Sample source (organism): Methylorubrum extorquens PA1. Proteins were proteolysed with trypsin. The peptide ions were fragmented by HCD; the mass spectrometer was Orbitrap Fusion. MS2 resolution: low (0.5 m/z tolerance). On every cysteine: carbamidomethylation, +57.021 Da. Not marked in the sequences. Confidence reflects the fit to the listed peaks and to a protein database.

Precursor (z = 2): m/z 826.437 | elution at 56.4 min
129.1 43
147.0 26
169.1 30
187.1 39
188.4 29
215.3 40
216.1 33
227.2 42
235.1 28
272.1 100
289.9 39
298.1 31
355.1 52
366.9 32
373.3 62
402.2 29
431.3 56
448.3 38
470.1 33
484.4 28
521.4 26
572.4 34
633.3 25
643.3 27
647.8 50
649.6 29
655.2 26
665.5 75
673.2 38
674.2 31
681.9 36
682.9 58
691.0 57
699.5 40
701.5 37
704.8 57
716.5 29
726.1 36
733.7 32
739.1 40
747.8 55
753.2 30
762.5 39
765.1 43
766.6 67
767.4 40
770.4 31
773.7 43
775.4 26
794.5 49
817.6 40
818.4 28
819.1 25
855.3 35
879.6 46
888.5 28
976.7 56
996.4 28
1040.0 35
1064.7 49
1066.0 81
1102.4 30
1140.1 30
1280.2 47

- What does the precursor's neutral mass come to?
  (m/z − 1.00728) × 2 = 1650.859 Da.

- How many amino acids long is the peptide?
  Number of residues: 17.

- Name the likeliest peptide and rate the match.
  #1 SAITGGTGQITGNFTVK: 99%

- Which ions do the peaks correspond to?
  665.5,y6
766.6,y7
373.3,b4
691.0,y14²⁺
747.8,y15²⁺
1064.7,y10
879.6,y8
817.6,p-H2O²⁺
402.2,a5
147.0,y1

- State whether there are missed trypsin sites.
  No, none.

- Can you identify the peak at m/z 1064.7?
  The ion at m/z 1064.7 is y10, corresponding to the last 10 residues (GQITGNFTVK), charge 1+.